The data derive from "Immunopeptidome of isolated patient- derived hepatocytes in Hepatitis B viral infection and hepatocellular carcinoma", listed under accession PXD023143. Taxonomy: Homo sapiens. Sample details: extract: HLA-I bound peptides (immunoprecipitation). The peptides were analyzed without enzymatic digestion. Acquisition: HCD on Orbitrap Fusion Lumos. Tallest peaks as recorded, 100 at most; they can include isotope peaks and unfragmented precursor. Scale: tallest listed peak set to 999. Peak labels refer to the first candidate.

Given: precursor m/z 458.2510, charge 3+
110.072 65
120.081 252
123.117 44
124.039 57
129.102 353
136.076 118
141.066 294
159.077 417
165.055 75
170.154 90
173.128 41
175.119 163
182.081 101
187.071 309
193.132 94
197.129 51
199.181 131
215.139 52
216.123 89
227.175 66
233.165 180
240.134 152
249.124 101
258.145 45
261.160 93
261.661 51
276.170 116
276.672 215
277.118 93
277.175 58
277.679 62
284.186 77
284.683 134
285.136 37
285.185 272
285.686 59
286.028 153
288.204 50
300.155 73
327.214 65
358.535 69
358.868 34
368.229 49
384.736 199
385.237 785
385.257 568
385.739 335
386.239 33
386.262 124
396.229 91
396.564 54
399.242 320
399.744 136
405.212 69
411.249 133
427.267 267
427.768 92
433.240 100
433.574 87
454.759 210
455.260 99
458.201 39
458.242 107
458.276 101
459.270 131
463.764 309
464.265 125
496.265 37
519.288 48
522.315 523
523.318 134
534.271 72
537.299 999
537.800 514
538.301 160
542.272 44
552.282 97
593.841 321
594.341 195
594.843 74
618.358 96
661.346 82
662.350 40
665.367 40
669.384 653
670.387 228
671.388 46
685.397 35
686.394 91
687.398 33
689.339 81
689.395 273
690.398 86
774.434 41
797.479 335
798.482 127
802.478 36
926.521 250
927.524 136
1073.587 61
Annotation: [(110.072, "immonium H"), (120.081, "immonium F"), (159.077, "a2"), (175.119, "y1"), (187.071, "b2"), (193.132, "y3^2"), (233.165, "int IF-CO"), (240.134, "int EK-H2O"), (249.124, "int FE-CO"), (258.145, "int EK"), (261.160, "int IF"), (276.170, "int KF"), (277.118, "int FE"), (285.136, "int FH"), (288.204, "y2"), (300.155, "b3"), (358.535, "y8^3"), (358.868, "y8^3+i"), (368.229, "y3-NH3"), (385.257, "y3"), (386.262, "y3+i"), (396.229, "y9^3"), (396.564, "y9^3+i"), (399.242, "y6^2"), (399.744, "y6^2+i"), (405.212, "int FEK"), (454.759, "y7-H2O^2"), (455.260, "y7-H2O^2+i"), (463.764, "y7^2"), (464.265, "y7^2+i"), (522.315, "y4"), (523.318, "y4+i"), (534.271, "b9-H2O^2"), (537.299, "y8^2"), (537.800, "y8^2+i"), (538.301, "y8^2+2i"), (542.272, "int EKFH"), (552.282, "int FEKF"), (593.841, "y9^2"), (594.341, "y9^2+i"), (594.843, "y9^2+2i"), (669.384, "y5"), (670.387, "y5+i"), (671.388, "y5+2i"), (797.479, "y6"), (798.482, "y6+i"), (926.521, "y7"), (927.524, "y7+i"), (1073.587, "y8")]
Hits: {"GEIFEKFHPIR": 0.99}
Mods: none
Molecular formula: C65H97N17O16
Cleavages seen: 9 of 10
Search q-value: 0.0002
Protein match: NADH dehydrogenase [ubiquinone] 1 subunit C2 (NDUFC2, O95298)
Protein positions: 109-119
Observed mass: 1371.731 Da
Stretches of unproven order: G1-E2